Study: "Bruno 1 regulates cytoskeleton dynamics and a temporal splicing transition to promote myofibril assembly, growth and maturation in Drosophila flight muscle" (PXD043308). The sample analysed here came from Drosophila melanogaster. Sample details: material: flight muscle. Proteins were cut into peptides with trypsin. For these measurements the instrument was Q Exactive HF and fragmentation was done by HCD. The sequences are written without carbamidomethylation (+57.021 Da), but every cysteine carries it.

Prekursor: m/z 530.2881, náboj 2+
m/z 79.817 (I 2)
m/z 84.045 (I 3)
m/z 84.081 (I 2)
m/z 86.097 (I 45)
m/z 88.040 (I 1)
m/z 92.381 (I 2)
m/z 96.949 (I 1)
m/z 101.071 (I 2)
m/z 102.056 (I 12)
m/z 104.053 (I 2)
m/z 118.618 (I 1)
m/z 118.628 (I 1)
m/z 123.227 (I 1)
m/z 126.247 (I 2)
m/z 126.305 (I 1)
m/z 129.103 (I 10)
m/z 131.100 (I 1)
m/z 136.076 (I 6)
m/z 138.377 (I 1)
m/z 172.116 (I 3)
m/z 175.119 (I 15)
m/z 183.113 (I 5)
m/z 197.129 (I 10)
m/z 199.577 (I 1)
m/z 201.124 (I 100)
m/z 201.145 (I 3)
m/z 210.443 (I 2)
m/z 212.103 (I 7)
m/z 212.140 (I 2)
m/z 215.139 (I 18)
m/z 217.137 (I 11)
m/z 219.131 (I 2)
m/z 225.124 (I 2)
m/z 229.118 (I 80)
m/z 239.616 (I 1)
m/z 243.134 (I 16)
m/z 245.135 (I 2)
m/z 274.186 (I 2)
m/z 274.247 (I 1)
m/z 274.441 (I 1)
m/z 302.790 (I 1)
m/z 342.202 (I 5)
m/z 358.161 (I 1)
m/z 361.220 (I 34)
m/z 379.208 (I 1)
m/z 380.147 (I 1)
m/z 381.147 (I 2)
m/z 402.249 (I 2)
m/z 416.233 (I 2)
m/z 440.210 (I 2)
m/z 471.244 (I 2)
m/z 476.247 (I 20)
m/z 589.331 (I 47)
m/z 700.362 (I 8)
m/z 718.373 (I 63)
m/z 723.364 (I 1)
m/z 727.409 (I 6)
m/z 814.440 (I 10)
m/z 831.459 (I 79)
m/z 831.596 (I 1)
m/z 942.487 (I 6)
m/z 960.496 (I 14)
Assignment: VEIELDSVR
Certainty: almost certain
Modifications: none
Formula: C45H78N12O17
Error: +0.8 ppm
Cleavages seen: 8 of 8
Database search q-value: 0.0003
Precursor neutral mass: 1058.562 Da
Order not fixed by the main ion series: none
Marked peaks:
* 84.045 = imm(E-H2O)
* 86.097 = imm(L/I)
* 88.040 = imm(D)
* 102.056 = imm(E)
* 175.119 = y1
* 201.124 = a2
* 215.139 = internal EI-CO
* 225.124 = internal EI-H2O
* 229.118 = b2
* 243.134 = internal EI
* 274.186 = y2
* 342.202 = b3
* 358.161 = internal ELD
* 361.220 = y3
* 416.233 = y7 2+
* 471.244 = b4
* 476.247 = y4
* 589.331 = y5
* 700.362 = y6-H2O
* 718.373 = y6
* 831.459 = y7
* 942.487 = y8-H2O
* 960.496 = y8